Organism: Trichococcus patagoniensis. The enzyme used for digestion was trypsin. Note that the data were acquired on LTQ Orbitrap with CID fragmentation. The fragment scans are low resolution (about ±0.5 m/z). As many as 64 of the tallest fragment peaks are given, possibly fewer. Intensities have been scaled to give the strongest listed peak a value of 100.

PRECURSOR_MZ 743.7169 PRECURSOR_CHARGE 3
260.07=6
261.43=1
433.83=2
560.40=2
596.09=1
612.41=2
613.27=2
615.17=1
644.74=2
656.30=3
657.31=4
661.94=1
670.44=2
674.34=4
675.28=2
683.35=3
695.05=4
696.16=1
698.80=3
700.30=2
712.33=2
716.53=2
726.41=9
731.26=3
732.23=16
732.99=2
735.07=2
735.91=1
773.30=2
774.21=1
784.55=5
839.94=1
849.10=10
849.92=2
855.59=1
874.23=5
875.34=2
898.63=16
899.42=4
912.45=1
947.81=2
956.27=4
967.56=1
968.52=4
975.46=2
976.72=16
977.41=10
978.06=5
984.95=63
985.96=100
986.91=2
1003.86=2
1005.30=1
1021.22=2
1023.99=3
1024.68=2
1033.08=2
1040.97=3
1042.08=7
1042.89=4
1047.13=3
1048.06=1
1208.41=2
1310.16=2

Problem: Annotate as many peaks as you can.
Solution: 260.07 (y2), 674.34 (y6), 773.30 (y7), 874.23 (y8), 613.27 (y11^2+), 735.07 (y13^2+), 784.55 (y14^2+), 849.10 (y15^2+), 898.63 (y16^2+), 984.95 (y18^2+), 985.96 (b18^2+), 656.30 (y6-H2O), 975.46 (y18-H2O^2+), 977.41 (b18-NH3^2+), 774.21 (y7 isotope), 875.34 (y8 isotope)

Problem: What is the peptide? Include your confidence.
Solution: FNGDVEVKDGFFTVNGKDIK, probability 0.99

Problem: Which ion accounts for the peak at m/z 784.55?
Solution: The ion observed at m/z 784.55 is y14^2+. It represents the last 14 residues (VKDGFFTVNGKDIK), charge 2+.

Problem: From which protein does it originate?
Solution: Glyceraldehyde-3-phosphate dehydrogenase (C8U37_105161, A0A2T5IN64), residues 54 to 73.

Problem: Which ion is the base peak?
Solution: The ion at m/z 985.96 is b18^2+, corresponding to the first 18 residues (FNGDVEVKDGFFTVNGKD), charge 2+.